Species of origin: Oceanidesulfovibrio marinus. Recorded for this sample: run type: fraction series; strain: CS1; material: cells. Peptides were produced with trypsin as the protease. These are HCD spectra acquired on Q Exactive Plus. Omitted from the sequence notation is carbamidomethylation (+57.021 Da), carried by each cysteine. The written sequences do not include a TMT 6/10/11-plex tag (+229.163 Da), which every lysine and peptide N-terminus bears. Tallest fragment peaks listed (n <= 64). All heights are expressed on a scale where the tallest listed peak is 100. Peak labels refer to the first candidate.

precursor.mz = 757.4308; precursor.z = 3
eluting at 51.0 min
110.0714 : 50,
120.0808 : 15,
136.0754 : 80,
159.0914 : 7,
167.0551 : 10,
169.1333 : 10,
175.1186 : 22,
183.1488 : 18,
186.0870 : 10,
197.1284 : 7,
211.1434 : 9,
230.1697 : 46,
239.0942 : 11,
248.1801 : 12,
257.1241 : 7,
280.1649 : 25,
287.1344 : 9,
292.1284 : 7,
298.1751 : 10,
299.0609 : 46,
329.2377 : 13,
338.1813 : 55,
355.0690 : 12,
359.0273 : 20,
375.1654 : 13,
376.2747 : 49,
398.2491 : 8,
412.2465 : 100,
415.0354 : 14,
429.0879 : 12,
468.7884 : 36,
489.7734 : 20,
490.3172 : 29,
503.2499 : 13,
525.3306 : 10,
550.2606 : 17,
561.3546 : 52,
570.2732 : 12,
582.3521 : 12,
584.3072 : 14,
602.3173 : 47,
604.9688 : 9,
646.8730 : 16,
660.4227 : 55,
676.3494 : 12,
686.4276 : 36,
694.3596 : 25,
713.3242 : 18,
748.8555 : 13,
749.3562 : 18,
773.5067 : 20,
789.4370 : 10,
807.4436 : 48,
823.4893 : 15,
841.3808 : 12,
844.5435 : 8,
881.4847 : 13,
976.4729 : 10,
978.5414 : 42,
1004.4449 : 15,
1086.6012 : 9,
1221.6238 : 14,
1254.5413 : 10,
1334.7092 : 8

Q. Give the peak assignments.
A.
110.07  imm H
136.08  imm Y
175.12  y1
230.17  cleaved tag
412.25  b5^2
468.79  b6^2
489.77  y8^2
525.33  b7^2
582.35  b8^2
646.87  b9^2
686.43  b4
823.49  b5
881.48  y7
978.54  y8
1221.62  y10
1334.71  y11

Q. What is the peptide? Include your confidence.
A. IITEHLLNEPPYYGLLR
Estimated probability: 99%
Probably co-isolated: ETFSLPLSYYQYPDYR, 3+, precursor 757.71. Ions: y2 338.18, y4 550.26, b4 694.36, y5 713.32, b5 807.44, y6 841.38, y7 1004.44, y9 1254.54